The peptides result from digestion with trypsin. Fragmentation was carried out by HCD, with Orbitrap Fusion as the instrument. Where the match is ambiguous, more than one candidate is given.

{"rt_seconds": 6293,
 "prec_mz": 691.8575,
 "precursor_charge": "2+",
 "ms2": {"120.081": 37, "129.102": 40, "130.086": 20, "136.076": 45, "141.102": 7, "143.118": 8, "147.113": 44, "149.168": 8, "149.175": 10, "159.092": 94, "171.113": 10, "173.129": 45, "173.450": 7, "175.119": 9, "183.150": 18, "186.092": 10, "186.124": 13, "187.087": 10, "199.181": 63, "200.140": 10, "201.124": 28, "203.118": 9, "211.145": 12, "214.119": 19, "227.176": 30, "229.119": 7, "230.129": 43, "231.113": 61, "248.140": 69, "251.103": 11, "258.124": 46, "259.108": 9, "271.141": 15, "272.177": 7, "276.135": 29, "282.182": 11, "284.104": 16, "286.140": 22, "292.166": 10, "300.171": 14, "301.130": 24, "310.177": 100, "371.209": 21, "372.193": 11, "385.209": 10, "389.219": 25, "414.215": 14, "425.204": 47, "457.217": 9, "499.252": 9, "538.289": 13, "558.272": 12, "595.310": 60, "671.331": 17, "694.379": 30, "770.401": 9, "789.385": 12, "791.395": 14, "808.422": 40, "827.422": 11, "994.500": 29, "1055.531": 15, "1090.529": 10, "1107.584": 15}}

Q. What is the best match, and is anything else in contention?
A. QFLWNVGIDYK
Match confidence: 0.99

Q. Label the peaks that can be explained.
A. 310.177 is y2 | 159.092 is imm W | 248.140 is a2 | 595.310 is y5 | 425.204 is y3 | 258.124 is b2-H2O | 136.076 is imm Y | 147.113 is y1 | 808.422 is y7 | 129.102 is y1-H2O | 120.081 is imm F | 694.379 is y6 | 276.135 is b2 | 994.500 is y8 | 201.124 is int ID-CO | 389.219 is b3 | 301.130 is int WN | 286.140 is int GID | 371.209 is b3-H2O | 130.086 is y1-NH3 | 214.119 is int NV | 671.331 is b5-H2O | 1055.531 is b9-H2O | 1107.584 is y9 | 271.141 is int NVG | 300.171 is int LW | 414.215 is int LWN | 791.395 is y7-NH3 | 538.289 is y4 | 186.124 is int NV-CO | 558.272 is b4-NH3 | 827.422 is b7-H2O | 372.193 is b3-NH3 | 292.166 is y2-H2O | 385.209 is int VGID | 171.113 is int GI | 259.108 is b2-NH3 | 457.217 is int WNVG | 770.401 is b6-H2O | 143.118 is int GI-CO | 272.177 is int LW-CO | 229.119 is int ID

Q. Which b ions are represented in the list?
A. b2 and b3.

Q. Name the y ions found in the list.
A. y1, y2, y3, y4, y5, y6, y7, y8 and y9.

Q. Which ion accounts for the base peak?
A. Peak m/z 310.177 -> y2: the last 2 residues (YK), charge 1+.